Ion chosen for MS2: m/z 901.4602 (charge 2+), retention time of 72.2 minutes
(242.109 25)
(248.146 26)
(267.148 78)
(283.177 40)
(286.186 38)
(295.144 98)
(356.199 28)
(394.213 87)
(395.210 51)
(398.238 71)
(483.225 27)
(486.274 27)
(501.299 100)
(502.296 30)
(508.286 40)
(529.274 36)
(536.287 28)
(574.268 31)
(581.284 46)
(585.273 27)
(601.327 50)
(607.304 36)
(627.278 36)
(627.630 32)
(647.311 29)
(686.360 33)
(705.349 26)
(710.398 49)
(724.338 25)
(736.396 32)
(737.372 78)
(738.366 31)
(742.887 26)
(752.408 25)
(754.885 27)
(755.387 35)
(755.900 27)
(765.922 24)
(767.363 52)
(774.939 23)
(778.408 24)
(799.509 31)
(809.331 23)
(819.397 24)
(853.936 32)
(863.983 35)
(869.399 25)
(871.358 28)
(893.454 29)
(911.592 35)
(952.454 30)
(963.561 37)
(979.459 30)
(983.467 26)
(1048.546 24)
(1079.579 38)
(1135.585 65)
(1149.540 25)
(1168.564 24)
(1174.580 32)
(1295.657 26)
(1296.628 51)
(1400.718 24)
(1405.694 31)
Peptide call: FFVLC(+57.02)GDLIHAMPGKP [99%]
PTMs: carbamidomethylation on C5 | Molecular formula: C84H128N20O20S2 | Calculated mass: 1800.9055 Da | Share of listed intensity explained: 28% | Bond coverage: 9 of 15 | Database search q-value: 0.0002 | Protein match: Serine/threonine-protein phosphatase CPPED1 (CPPED1, Q9BRF8) | Observed mass: 1800.906 Da | Peptide ends: one end was not made by the enzyme | Residues whose order the peaks leave open: L4-C5, H10-A11, P13-P16
Interpreted peaks:
  295.144 b2
  394.213 b3
  737.372 y7
  267.148 a2
  398.238 y4
  1135.585 y11
  283.177 y3-H2O
  963.561 y9
  529.274 y5
  952.454 b8
  724.338 b6
  819.397 y15-NH3²⁺

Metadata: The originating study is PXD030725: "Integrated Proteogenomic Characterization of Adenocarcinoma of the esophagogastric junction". The specimen is from Homo sapiens. The proteins had been digested by trypsin. Measured on autoflex.